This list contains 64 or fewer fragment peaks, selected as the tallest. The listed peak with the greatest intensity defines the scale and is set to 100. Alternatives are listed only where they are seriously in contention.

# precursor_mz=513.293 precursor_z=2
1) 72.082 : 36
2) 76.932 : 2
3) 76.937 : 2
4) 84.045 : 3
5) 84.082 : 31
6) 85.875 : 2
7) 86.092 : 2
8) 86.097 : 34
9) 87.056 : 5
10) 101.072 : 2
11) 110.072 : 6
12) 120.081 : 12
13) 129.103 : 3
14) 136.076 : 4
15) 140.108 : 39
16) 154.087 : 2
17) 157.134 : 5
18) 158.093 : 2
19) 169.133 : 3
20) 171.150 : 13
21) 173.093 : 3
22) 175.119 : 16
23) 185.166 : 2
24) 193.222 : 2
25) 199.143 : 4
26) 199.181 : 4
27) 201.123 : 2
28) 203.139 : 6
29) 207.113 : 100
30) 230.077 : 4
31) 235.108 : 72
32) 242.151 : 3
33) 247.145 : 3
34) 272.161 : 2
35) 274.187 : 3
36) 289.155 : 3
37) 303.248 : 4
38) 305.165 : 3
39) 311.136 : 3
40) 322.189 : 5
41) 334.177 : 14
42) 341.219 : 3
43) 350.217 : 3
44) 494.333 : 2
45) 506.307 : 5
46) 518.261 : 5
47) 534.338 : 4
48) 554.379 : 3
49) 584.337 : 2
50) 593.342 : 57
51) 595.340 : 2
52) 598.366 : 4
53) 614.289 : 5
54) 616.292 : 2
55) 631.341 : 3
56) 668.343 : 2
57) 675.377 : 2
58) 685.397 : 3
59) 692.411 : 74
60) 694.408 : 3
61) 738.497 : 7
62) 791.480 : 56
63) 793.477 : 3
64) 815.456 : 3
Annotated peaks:
* 175.12 = y1 +R
* 322.19 = y2 +F
* 506.31 = y3 +K(+56.03)
* 593.34 = y4 +S
* 692.41 = y5 +V
* 791.48 = y6 +V
* 235.11 = b2 +SF
* 334.18 = b3 +V
* 158.09 = y1-NH3
* 305.17 = y2-NH3
* 207.11 = a2
* 171.15 = internal-VV-CO
* 199.14 = internal-VV
* 247.15 = internal-FV
* 272.16 = internal-SK(+56.03)
* 72.08 = Imm-V
* 120.08 = Imm-F
Candidate peptides:
* SFVVSK(+56.03)FR	90%
Mods: propionylation on K6
Formula: C49H76N12O12
Calculated monoisotopic mass: 1024.5706 Da
Intensity explained: 66%
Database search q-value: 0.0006
Taxon: Homo sapiens

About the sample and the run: Organism: Homo sapiens. Experimental condition: strain: U2OS; material: cells (histone gel bands from total extract). For digestion, trypsin was used. Instrument: Q Exactive HF (fragmentation by HCD).